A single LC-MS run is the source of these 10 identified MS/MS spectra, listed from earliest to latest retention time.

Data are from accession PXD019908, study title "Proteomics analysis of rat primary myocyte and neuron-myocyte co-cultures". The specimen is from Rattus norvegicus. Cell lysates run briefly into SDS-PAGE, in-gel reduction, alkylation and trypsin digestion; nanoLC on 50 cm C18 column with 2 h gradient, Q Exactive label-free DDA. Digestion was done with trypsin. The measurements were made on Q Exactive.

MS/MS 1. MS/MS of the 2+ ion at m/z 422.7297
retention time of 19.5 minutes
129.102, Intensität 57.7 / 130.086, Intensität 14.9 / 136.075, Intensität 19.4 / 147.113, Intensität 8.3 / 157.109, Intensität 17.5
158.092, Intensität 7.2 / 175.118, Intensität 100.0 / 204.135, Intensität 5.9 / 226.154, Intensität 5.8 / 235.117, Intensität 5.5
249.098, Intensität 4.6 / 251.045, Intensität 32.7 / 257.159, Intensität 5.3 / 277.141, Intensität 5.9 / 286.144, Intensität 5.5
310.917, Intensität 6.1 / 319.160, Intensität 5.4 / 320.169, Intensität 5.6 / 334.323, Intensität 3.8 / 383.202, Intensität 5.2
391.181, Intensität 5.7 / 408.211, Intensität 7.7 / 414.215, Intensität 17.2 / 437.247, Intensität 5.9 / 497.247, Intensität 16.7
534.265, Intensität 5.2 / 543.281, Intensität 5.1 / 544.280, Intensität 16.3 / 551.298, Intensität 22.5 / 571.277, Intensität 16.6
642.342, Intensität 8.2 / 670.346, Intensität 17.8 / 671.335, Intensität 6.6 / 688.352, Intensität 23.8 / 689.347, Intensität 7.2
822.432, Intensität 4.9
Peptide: RHGYGVR
Reliability: probable
Fragment assignments:
y1: 175.118
y5: 551.298
y6: 688.352
b5: 571.277
b5^2: 286.144
b6: 670.346
y1-H2O: 157.109
y1-NH3: 158.092
y2-NH3: 257.159
y5-NH3: 534.265
y6-NH3: 671.335
b2-NH3: 277.141
a5: 543.281
parent-NH3^2: 414.215
Y immonium: 136.075

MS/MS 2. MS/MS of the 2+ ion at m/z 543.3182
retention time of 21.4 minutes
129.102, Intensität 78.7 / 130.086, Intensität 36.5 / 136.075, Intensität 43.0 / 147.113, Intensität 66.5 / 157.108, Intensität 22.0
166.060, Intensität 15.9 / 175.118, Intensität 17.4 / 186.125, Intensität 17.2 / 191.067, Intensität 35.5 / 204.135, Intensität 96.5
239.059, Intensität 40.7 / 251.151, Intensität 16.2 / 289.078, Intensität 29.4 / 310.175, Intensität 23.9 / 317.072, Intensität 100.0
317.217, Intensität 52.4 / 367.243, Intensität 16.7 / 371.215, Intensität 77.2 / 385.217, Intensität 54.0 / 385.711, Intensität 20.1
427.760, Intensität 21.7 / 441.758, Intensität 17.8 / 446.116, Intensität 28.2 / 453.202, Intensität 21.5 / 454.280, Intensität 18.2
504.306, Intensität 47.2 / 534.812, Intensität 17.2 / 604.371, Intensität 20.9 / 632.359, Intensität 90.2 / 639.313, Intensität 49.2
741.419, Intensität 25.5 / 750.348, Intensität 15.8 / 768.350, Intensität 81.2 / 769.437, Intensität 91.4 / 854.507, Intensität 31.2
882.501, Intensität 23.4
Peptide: RPIHQHIGK
Reliability: confident
Fragment assignments:
y1: 147.113
y2: 204.135
y3: 317.217
y4: 454.280
b3: 367.243
b4: 504.306
b5: 632.359
b6: 769.437
b6^2: 385.217
b7: 882.501
b7^2: 441.758
y1-H2O: 129.102
y1-NH3: 130.086
y2-H2O: 186.125
a5: 604.371
a7: 854.507
parent-NH3^2: 534.812
internal-IH: 251.151

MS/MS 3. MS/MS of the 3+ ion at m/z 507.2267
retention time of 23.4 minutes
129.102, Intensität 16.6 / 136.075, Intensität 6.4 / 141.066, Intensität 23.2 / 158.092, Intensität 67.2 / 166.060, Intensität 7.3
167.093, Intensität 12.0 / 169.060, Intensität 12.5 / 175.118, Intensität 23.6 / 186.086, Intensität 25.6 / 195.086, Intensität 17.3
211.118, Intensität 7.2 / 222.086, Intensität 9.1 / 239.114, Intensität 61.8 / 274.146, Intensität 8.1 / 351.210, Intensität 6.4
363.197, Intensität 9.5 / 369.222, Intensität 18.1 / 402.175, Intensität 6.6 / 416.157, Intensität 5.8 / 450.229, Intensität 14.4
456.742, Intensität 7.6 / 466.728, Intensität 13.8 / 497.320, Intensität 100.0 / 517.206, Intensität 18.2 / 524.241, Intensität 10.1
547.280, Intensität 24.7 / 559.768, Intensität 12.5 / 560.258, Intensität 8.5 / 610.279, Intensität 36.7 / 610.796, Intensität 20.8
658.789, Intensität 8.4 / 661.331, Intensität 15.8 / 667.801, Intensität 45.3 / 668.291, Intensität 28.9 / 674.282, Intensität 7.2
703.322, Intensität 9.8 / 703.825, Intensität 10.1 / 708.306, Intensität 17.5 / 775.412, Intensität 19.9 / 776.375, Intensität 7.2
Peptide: NADTADRDNPSTSR
Reliability: confident
Fragment assignments:
y1: 175.118
y3: 363.197
y4: 450.229
y5: 547.280
y5^2: 274.146
y6: 661.331
y8^2: 466.728
y9^2: 524.241
y10^2: 559.768
y11^2: 610.279
y12^2: 667.801
y13^2: 703.322
b2: 186.086
y12-H2O^2: 658.789
b2-NH3: 169.060
a2: 158.092
y13^2 iso1: 703.825

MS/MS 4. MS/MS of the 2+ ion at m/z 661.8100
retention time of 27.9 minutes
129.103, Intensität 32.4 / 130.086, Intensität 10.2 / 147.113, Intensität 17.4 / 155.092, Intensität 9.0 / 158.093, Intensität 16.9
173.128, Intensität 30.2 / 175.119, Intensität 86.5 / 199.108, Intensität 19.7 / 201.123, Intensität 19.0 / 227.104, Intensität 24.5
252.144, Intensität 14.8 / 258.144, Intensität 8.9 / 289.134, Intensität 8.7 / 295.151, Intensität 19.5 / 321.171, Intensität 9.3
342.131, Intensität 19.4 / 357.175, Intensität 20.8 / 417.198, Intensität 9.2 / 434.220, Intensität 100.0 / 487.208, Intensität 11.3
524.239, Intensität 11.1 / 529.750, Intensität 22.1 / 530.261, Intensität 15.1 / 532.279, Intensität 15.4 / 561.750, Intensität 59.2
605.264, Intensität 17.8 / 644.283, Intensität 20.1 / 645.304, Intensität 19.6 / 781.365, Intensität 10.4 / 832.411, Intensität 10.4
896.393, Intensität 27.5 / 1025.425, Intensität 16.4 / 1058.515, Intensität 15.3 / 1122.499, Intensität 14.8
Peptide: LSPEDKETM[Oxidation]EK
Reliability: confident
Fragment assignments:
y1: 147.113
y4: 524.239
y6: 781.365
y7: 896.393
y9: 1122.499
y9^2: 561.750
y10^2: 605.264
b2: 201.123
y1-H2O: 129.103
y1-NH3: 130.086
y2-H2O: 258.144
y9-CH4SO^2: 529.750
a2: 173.128
internal-PED: 342.131

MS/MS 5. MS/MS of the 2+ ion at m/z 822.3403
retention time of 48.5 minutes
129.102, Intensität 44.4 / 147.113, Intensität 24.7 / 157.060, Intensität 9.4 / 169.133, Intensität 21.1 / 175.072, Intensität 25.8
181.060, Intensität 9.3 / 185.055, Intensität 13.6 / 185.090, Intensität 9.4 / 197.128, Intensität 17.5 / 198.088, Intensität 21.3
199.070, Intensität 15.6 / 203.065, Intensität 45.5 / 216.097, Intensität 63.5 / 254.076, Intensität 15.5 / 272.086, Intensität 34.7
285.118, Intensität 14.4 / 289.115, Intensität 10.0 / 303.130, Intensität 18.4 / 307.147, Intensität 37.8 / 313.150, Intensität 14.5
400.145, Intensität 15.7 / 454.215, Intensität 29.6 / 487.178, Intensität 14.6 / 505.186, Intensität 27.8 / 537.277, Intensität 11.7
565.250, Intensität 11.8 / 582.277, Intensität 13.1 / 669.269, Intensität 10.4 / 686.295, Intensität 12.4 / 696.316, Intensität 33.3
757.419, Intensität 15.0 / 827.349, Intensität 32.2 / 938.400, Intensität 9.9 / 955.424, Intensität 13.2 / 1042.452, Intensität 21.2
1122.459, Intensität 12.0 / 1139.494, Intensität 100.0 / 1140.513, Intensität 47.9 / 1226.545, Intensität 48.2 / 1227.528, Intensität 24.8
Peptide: DSSQSPSQMNQFC[Carbamidomethyl]K
Reliability: confident
Fragment assignments:
y1: 147.113
y2: 307.147
y3: 454.215
y4: 582.277
y5: 696.316
y6: 827.349
y7: 955.424
y8: 1042.452
y9: 1139.494
y10: 1226.545
b2: 203.065
b5: 505.186
y1-H2O: 129.102
y4-NH3: 565.250
y7-NH3: 938.400
y9-NH3: 1122.459
b2-H2O: 185.055
b3-H2O: 272.086
b4-H2O: 400.145
b5-H2O: 487.178
a2: 175.072
internal-SQ-H2O: 198.088
internal-SQ: 216.097
internal-SSQ: 303.130
internal-QSP: 313.150
internal-PSQMNQ: 686.295

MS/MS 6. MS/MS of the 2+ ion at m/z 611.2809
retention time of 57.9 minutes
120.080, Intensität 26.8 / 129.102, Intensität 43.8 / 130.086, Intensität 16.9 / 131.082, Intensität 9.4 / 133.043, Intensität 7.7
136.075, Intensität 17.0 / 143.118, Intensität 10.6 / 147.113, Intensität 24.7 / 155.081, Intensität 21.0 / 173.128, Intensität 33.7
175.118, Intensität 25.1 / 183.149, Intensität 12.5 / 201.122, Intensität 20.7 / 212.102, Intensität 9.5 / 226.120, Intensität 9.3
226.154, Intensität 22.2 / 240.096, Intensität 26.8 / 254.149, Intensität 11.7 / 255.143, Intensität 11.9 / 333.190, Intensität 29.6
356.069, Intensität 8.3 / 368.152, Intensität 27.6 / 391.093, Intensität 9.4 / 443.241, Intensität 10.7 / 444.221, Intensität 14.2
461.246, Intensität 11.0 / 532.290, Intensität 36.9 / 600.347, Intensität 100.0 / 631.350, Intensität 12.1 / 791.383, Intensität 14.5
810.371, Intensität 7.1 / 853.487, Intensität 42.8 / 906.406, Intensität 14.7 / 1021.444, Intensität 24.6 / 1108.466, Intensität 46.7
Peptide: ISDDC[Carbamidomethyl]VAQWK
Reliability: confident
Fragment assignments:
y1: 147.113
y2: 333.190
y3: 461.246
y4: 532.290
y5: 631.350
y6: 791.383
y7: 906.406
y8: 1021.444
y9: 1108.466
b2: 201.122
y1-H2O: 129.102
y1-NH3: 130.086
y3-H2O: 443.241
y3-NH3: 444.221
a2: 173.128
internal-DDC[Carbamidomethyl]: 391.093
C(cam) immonium: 133.043

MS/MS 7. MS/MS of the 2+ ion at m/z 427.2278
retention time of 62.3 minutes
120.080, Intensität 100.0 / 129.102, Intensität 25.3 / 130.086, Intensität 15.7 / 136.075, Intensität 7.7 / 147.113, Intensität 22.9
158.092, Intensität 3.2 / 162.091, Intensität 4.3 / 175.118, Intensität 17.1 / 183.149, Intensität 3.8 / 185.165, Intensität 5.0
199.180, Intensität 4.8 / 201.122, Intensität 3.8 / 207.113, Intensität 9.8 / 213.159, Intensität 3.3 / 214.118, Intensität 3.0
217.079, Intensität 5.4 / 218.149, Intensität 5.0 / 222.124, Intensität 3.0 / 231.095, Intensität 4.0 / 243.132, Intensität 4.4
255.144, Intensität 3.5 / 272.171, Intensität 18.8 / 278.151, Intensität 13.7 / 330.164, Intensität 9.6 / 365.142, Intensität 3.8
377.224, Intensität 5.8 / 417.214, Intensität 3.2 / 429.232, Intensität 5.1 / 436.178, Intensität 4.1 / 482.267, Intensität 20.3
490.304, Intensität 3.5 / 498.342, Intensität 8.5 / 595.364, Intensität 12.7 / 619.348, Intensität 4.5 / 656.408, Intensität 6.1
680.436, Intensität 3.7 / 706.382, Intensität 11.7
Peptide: FSELVMK
Reliability: confident
Fragment assignments:
y1: 147.113
y2: 278.151
y3: 377.224
y4: 490.304
y5: 619.348
y6: 706.382
y1-H2O: 129.102
y1-NH3: 130.086
a2: 207.113
internal-LV-CO: 185.165
internal-LV: 213.159
internal-EL: 243.132
internal-SEL: 330.164
internal-SELV: 429.232
F immonium: 120.080

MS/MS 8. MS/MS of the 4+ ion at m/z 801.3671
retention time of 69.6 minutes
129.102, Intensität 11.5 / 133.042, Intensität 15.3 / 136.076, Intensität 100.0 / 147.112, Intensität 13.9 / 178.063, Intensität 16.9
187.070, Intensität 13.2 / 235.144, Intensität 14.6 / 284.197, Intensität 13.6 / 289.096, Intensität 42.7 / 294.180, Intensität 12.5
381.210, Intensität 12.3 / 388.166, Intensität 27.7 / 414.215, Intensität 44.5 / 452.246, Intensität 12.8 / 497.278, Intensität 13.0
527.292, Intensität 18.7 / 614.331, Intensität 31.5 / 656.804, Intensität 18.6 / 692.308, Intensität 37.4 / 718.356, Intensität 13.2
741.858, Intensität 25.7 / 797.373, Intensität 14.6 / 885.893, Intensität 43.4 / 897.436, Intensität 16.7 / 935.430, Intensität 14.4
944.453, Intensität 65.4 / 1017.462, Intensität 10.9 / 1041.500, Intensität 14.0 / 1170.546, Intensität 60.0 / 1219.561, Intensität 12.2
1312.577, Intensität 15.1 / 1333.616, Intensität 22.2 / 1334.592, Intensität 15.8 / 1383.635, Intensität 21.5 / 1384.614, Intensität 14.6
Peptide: LYHISPADSGEYVC[Carbamidomethyl]QVAGSSHPEHEASFK
Reliability: confident
Fragment assignments:
y1: 147.112
y2: 294.180
y3: 381.210
y4: 452.246
y6: 718.356
y8: 944.453
y12: 1312.577
y12^2: 656.804
y13: 1383.635
y13^2: 692.308
y14^2: 741.858
y16^2: 885.893
y17^2: 935.430
b3: 414.215
b4: 527.292
b5: 614.331
b8: 897.436
b10: 1041.500
b11: 1170.546
b12: 1333.616
y1-H2O: 129.102
y15-NH3^2: 797.373
internal-AD: 187.070
internal-C[Carbamidomethyl]Q: 289.096
internal-VC[Carbamidomethyl]Q: 388.166
C(cam) immonium: 133.042
Y immonium: 136.076

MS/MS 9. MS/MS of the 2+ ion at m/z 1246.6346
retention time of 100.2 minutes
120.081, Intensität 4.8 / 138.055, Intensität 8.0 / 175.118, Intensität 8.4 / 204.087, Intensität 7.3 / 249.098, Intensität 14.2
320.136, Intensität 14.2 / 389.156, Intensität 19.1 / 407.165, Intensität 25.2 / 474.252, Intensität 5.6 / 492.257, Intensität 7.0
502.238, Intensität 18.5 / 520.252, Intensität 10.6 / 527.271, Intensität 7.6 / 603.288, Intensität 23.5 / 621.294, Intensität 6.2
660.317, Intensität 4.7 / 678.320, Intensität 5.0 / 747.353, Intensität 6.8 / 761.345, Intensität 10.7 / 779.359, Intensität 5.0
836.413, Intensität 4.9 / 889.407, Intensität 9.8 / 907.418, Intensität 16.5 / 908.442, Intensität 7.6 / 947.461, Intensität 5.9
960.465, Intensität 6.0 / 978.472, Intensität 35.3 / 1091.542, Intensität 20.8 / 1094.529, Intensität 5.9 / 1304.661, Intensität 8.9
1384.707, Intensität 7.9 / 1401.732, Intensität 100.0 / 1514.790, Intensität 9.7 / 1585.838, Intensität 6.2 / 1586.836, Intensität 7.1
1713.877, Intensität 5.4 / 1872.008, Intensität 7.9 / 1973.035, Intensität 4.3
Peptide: [Gln->pyro-Glu]-QHASLTGTQALPPLFSLGYHQSR
Reliability: confident
Fragment assignments:
y1: 175.118
y4: 527.271
y6: 747.353
y8: 947.461
y9: 1094.529
y11: 1304.661
y12: 1401.732
y13: 1514.790
y14: 1585.838
y15: 1713.877
y17: 1872.008
y18: 1973.035
b2: 249.098
b3: 320.136
b4: 407.165
b5: 520.252
b6: 621.294
b7: 678.320
b8: 779.359
b9: 907.418
b10: 978.472
b11: 1091.542
y12-NH3: 1384.707
b4-H2O: 389.156
b5-H2O: 502.238
b6-H2O: 603.288
b7-H2O: 660.317
b8-H2O: 761.345
b9-H2O: 889.407
b10-H2O: 960.465
a5: 492.257
F immonium: 120.081
y14 iso1: 1586.836

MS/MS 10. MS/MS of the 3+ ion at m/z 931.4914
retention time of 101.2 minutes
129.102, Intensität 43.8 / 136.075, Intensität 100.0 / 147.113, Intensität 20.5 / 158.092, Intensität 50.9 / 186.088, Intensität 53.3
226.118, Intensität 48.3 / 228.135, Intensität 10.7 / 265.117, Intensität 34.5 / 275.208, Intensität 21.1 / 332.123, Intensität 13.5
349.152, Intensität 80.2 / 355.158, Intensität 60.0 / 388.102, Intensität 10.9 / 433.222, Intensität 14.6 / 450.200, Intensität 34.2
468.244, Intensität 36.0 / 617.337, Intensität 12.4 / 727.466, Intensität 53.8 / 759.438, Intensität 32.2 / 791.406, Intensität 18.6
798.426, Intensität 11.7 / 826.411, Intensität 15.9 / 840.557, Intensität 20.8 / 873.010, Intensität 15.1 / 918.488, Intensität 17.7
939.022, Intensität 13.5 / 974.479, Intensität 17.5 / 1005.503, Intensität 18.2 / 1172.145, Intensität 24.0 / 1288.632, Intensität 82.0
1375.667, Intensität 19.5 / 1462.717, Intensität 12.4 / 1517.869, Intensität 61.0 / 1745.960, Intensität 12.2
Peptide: NAYTPQEIMGGIPNSEHLLPELLKK
Reliability: probable
Fragment assignments:
y1: 147.113
y2: 275.208
y6: 727.466
y7: 840.557
y13: 1517.869
y13^2: 759.438
y16^2: 873.010
y21^2: 1172.145
b2: 186.088
b3: 349.152
b4: 450.200
y1-H2O: 129.102
b3-NH3: 332.123
a2: 158.092
internal-PQ: 226.118
internal-GGI: 228.135
internal-YT: 265.117
internal-PQEI: 468.244
Y immonium: 136.075